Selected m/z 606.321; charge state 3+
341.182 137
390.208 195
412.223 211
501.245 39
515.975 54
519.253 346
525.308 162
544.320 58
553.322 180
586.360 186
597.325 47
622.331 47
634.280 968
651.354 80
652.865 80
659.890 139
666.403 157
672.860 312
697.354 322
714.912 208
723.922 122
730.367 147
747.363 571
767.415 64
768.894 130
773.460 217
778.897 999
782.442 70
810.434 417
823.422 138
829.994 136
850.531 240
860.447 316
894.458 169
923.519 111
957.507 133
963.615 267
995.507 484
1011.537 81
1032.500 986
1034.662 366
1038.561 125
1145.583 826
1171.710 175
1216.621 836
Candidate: FLPDKAID(cam)LIDEAGSR - strong
Elemental formula: C80H129N21O27
Theoretical neutral mass: 1815.9367 Da
Intensity explained: 62%
Neutral mass: 1815.941 Da
Order not fixed by the main ion series: F1-L2, A13-R16
Interpreted peaks:
341.18 → internal PDK
390.21 → y(4)
412.22 → internal PDKA
501.25 → y(5)-H2O
519.25 → y(5)
525.31 → internal PDKAI
634.28 → y(6)
672.86 → y(12)(2+)
697.35 → internal PDKAID(cam)
730.37 → y(13)(2+)
747.36 → y(7)
778.90 → y(14)(2+)
860.45 → y(8)
957.51 → b(8)
1032.50 → y(9)
1145.58 → y(10)
1216.62 → y(11)

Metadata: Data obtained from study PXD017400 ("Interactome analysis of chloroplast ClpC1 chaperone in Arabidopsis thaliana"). In terms of species, the sample is from Arabidopsis thaliana. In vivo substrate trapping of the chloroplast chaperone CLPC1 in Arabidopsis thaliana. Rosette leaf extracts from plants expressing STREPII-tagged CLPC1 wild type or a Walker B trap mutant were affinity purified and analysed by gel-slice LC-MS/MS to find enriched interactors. Experimental condition: material: rosette leaf, StrepTactin affinity eluate. The sample was digested using trypsin. Instrument = Q Exactive.